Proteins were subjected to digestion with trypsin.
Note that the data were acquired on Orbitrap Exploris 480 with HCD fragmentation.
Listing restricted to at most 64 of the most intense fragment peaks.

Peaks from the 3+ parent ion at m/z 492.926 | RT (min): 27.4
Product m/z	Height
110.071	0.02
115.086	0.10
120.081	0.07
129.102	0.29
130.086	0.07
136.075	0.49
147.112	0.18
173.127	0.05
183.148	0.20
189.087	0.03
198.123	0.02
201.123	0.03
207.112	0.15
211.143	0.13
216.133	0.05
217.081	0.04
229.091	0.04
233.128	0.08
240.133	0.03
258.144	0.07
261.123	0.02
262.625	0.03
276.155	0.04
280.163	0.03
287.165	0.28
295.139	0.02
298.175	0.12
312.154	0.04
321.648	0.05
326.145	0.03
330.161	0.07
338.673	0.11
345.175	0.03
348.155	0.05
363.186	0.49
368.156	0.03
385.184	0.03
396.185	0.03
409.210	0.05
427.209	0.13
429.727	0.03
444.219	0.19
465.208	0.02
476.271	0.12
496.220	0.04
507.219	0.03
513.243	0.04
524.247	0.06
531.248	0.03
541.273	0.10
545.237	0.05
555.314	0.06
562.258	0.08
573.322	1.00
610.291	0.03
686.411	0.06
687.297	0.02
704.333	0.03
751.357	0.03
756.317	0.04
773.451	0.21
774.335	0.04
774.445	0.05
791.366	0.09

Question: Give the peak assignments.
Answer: 129.102 is y1-H2O+; 130.086 is y1-NH3+; 136.075 is imm(Y); 147.112 is y1+; 173.127 is int. SI-CO; 183.148 is int. IP-CO; 189.087 is int. SE-CO; 198.123 is b2-H2O+; 201.123 is int. SI; 211.143 is int. IP; 216.133 is b2+; 217.081 is int. SE; 229.091 is int. NN; 233.128 is int. PY-CO; 258.144 is y2-H2O+; 261.123 is int. PY; 262.625 is b5-NH3++; 276.155 is y2+; 280.163 is int. SIP-H2O; 287.165 is y5++; 298.175 is int. SIP; 326.145 is int. NNP; 345.175 is y3-H2O+; 348.155 is int. PYS; 363.186 is y3+; 396.185 is b7++; 444.219 is b4+; 476.271 is y4+; 524.247 is b5-NH3+; 541.273 is b5+; 555.314 is y5-H2O+; 573.322 is y5+; 686.411 is y6+; 704.333 is b6+; 774.335 is b7-NH3+; 791.366 is b7+

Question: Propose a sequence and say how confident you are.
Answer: SKNNPYSIPISEK 99%

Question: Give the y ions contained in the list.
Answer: y1, y2, y3, y4, y5 and y6.